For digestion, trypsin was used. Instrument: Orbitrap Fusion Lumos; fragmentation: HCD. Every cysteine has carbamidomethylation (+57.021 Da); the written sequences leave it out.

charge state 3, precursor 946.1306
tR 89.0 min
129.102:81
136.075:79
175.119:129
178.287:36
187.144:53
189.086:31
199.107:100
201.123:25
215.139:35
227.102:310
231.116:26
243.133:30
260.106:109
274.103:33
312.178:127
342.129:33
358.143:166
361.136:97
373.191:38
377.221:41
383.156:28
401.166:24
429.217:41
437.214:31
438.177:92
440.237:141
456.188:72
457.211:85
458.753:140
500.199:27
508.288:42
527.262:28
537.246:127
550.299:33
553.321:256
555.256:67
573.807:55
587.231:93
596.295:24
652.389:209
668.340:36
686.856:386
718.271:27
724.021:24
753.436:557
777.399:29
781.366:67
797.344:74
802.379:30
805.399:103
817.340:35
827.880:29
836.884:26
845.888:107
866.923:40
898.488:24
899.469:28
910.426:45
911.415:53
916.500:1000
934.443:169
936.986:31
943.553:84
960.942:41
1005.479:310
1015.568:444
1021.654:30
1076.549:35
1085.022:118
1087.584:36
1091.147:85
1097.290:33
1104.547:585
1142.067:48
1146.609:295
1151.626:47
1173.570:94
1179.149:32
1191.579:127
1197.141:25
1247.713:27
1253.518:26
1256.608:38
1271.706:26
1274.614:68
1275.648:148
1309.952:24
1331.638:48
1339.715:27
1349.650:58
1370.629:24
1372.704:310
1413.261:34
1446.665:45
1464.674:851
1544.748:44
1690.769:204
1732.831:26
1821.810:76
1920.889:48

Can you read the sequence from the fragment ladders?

Converting the precursor at m/z 946.1306 (3+) to neutral mass gives 2835.370 Da.

y series, read from the C-terminus, starting from water plus a proton (19.018):
y1 175.119: +156.101 = R
y2 312.178: +137.059 = H
y3 440.237: +128.059 = Q
y4 553.321: +113.084 = L/I
y5 652.389: +99.068 = V
y6 753.436: +101.047 = T
y7 916.500: +163.064 = Y
y8 1015.568: +99.068 = V
y9 1146.609: +131.041 = M
y10 1275.648: +129.039 = E
y11 1372.704: +97.056 = P
y13 1544.748: +172.044 = a gap that could be D + G
y15 1732.831: +188.083 = a gap that could be S + T
Last y ion to whole peptide (MH+): 1103.55 = residues not identified by this step

From a start of one proton (1.007), the b ions read from the N-terminal end:
b? 456.188: +455.181 = residues not identified by this step
b? 555.256: +99.068 = V
b? 668.340: +113.084 = L/I
b? 805.399: +137.059 = H
b? 934.443: +129.044 = E
b? 1005.479: +71.036 = A
b? 1104.547: +99.068 = V
b? 1191.579: +87.032 = S
b? 1349.650: +158.071 = a gap that could be A + S, or G + T
b? 1464.674: +115.024 = D
b? 1690.769: +226.095 = a gap that could be E + P
b? 1821.810: +131.041 = M
b? 1920.889: +99.079 = V

Given the precursor mass, the b ion at 1191.579 and the y ion at 1544.748 break bonds that are 101.06 apart: T
Given the precursor mass, the b ion at 1349.650 and the y ion at 1544.748 break bonds that are 57.01 apart: G

Sequence with mass gaps: {455.181}VLHEAVSTGDPEMVYTVLQHR. Each L may be isoleucine.

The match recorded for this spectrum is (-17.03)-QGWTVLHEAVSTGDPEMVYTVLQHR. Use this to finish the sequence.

455.181 = (-17.03)-QGWT (calculated 455.180)
Whole peptide: calculated 2835.365 Da, measured 2835.370.

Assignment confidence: secure
Peaks accounted for: 916.50 y7 | 1464.67 b14 | 1104.55 b10 | 753.44 y6 | 1015.57 y8 | 686.86 y11++ | 227.10 int(PE) | 1005.48 b9 | 1372.70 y11 | 1146.61 y9 | 553.32 y4 | 652.39 y5 | 1690.77 b16 | 934.44 b8 | 358.14 int(PEM) | 1275.65 y10 | 440.24 y3 | 458.75 y7++ | 175.12 y1 | 537.25 b5-H2O | 312.18 y2 | 1191.58 b11 | 1085.02 y19++ | 845.89 b16++ | 805.40 b7 | 199.11 int(PE-CO) | 361.14 int(STGD) | 1173.57 b11-H2O | 438.18 b4-H2O | 457.21 int(PEMV) | 136.08 Y immonium | 1821.81 b17 | 456.19 b4 | 1274.61 b12-H2O | 555.26 b5 | 781.37 b15++ | 1349.65 b13 | 573.81 y9++ | 911.42 b17++ | 1920.89 b18 | 1331.64 b24++ | 1446.67 b14-H2O | 1544.75 y13 | 508.29 y8++ | 377.22 y6++ | 960.94 b18++ | 866.92 y15++ | 668.34 b6 | 1076.55 a10 | 274.10 int(TGD) | 342.13 int(DPE) | 189.09 int(ST) | 437.21 int(HEAV) | 777.40 a7 | 527.26 a5 | 899.47 y7-NH3 | 836.88 b16-H2O++ | 1732.83 y15 | 231.12 int(MV) | 201.12 int(TV) | 596.30 b11++ | 898.49 y7-H2O